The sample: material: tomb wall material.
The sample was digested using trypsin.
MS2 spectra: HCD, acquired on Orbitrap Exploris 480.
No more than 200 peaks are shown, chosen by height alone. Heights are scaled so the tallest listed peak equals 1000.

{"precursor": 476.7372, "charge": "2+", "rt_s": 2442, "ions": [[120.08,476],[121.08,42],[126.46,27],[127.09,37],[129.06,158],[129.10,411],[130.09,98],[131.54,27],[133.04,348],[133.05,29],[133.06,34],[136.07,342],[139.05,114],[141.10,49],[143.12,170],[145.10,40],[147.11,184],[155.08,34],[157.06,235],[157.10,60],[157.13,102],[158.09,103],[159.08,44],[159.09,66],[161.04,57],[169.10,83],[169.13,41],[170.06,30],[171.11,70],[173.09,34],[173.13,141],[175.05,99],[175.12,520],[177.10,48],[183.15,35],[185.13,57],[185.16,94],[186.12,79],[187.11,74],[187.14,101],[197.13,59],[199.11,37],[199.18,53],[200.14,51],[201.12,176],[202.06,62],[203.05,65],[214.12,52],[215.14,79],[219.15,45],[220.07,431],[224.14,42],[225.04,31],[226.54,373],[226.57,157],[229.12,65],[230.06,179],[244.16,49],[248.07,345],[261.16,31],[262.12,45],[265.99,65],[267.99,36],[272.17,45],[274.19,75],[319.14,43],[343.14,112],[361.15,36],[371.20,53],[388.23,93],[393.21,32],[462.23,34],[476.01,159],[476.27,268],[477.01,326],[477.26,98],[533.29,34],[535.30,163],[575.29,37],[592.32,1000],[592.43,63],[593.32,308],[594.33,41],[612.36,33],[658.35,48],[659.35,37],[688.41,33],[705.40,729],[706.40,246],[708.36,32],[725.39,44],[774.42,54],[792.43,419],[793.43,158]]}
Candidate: C[Carbamidomethyl]SLGFNVR 99%
Mods: carbamidomethylation on C1; Monoisotopic mass: 951.4596 Da; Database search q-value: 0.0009; Measured neutral mass: 951.460 Da; Residues whose order the peaks leave open: none
Assignments: 592.32 [y(5)] | 705.40 [y(6)] | 175.12 [y(1)] | 120.08 [immonium F] | 220.07 [a(2)] | 792.43 [y(7)] | 133.04 [a(1)] | 248.07 [b(2)] | 593.32 [y(5) M+1] | 706.40 [y(6) M+1] | 230.06 [b(2)-H2O] | 201.12 [internal SL] | 143.12 [internal LG-CO] | 535.30 [y(4)] | 793.43 [y(7) M+1] | 173.13 [internal SL-CO] | 343.14 [b(3)-H2O] | 158.09 [y(1)-NH3] | 388.23 [y(3)] | 186.12 [internal NV-CO] | 274.19 [y(2)] | 171.11 [internal LG] | 774.42 [y(7)-H2O] | 371.20 [y(3)-NH3] | 214.12 [internal NV] | 262.12 [internal FN] | 319.14 [internal GFN] | 121.08 [immonium F M+1] | 594.33 [y(5) M+2] | 575.29 [y(5)-NH3] | 361.15 [b(3)]